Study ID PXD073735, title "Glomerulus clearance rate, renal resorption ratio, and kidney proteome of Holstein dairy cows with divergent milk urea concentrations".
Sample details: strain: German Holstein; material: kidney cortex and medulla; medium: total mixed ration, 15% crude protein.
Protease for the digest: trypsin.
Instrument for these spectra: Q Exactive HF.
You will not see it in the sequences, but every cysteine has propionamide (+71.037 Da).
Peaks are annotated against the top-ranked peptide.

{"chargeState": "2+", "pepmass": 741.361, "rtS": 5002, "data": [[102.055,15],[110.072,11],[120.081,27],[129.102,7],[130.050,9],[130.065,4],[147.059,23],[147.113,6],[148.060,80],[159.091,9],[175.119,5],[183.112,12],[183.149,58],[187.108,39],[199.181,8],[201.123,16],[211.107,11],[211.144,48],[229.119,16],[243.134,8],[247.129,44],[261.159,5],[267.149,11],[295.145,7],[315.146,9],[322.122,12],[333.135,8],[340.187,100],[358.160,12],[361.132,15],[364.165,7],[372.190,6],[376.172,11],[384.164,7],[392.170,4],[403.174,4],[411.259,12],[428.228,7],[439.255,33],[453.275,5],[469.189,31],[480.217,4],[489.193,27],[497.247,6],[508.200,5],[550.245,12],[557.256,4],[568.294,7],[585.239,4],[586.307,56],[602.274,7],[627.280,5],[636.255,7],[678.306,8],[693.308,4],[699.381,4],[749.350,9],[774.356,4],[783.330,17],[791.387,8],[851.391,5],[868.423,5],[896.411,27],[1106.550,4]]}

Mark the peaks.
148.060,y1+
247.129,y2+
376.172,y3+
586.307,y5+
295.145,b2+
469.189,b3+
783.330,b5+
896.411,b6+
1106.550,b8+
130.050,y1-H2O+
229.119,y2-H2O+
358.160,y3-H2O+
568.294,y5-H2O+
267.149,a2+
868.423,a6+
340.187,internal PIE
428.228,internal WQI
439.255,internal PIEV
489.193,internal CWQ
508.200,internal FCW
602.274,internal CWQI
636.255,internal FCWQ
102.055,Imm-E
120.081,Imm-F
159.091,Imm-W

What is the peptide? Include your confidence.
FFCWQIPIEVE, secure, 99%